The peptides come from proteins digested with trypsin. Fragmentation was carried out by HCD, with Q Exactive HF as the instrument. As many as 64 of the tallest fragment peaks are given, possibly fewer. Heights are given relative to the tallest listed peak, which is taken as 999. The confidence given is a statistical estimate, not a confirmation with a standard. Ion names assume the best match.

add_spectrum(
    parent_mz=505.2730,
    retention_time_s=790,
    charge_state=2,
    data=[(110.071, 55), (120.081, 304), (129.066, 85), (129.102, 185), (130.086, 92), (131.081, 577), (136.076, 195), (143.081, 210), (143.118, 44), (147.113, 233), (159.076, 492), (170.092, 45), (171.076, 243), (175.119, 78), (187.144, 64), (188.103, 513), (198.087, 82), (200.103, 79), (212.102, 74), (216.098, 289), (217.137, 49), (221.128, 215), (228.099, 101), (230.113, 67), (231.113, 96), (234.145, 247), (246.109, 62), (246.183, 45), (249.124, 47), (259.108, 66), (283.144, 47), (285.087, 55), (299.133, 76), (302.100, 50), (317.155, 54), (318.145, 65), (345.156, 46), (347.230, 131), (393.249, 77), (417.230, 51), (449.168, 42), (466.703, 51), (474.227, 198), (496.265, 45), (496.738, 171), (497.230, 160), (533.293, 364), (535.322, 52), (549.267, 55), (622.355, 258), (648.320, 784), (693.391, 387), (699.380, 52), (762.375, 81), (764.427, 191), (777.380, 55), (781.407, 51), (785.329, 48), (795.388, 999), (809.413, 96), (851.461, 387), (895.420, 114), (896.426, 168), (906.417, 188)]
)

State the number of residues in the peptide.
Length: 11 residues.

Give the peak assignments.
{"131.081": "a2+", "159.076": "b2+", "693.391": "y7+", "851.461": "y9+", "120.081": "Imm-F", "622.355": "y6+", "147.113": "y1+", "764.427": "y8+", "129.102": "y1-H2O+", "228.099": "b3-H2O+", "130.086": "y1-NH3+", "393.249": "y3+", "299.133": "b4-H2O+", "212.102": "ASA-H2O internal", "230.113": "ASA internal", "246.109": "b3+", "535.322": "y5+", "417.230": "y9-H2O++", "246.183": "y2+", "496.265": "parent-H2O++"}

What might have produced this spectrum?
SASAASAAFVK (0.90)
Further peaks fit a co-eluting peptide: NTFDGELSK/2 at m/z 505.74, with b2+ 216.098, y2+ 234.145, y3+ 347.230, y5+ 533.293, y6+ 648.320, y7+ 795.388